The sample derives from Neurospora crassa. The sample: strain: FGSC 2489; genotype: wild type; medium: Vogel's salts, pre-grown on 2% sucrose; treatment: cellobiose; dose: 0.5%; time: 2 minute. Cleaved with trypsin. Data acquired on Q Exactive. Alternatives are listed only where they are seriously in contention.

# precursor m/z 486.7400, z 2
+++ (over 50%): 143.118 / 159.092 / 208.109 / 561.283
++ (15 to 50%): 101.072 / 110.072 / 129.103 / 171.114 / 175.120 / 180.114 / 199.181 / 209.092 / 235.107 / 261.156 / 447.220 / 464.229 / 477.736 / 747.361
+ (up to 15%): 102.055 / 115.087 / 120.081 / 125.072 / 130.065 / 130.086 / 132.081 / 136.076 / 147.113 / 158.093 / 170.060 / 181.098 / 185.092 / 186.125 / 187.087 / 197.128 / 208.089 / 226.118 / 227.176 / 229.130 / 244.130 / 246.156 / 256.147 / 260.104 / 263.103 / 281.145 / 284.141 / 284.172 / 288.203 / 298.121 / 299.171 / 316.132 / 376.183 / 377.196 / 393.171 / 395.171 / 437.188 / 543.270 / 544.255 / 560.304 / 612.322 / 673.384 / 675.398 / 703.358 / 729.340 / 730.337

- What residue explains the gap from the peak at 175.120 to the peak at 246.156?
  Gap: 71.036 | Match: alanine (A) | Residue mass: 71.037

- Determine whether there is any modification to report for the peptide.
  No, there is none to report.

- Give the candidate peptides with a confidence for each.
  QPWPSMAR
Conf.: 99%
Other candidates: none found

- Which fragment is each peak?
  175.120 → y1
246.156 → y2
377.196 → y3
464.229 → y4
561.283 → y5
281.145 → y5²⁺
747.361 → y6
226.118 → b2
158.093 → y1-NH3
229.130 → y2-NH3
543.270 → y5-H2O
544.255 → y5-NH3
730.337 → y6-NH3
208.109 → b2-H2O
209.092 → b2-NH3
395.171 → b3-NH3
101.072 → a1
477.736 → p-H2O²⁺
185.092 → internal-PS
256.147 → internal-PW-CO
284.141 → internal-PW
298.121 → internal-PSM-H2O
316.132 → internal-PSM
159.092 → imm(W)

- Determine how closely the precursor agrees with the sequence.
  m/z calculated: 486.7396. Resulting error: +0.7 ppm.

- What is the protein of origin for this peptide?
  Acetyl-coenzyme A synthetase (acu-5, P16929), residues 485 to 492.

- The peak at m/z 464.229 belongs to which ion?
  m/z 464.229, ion y4, the last 4 residues (SMAR), charge 1+.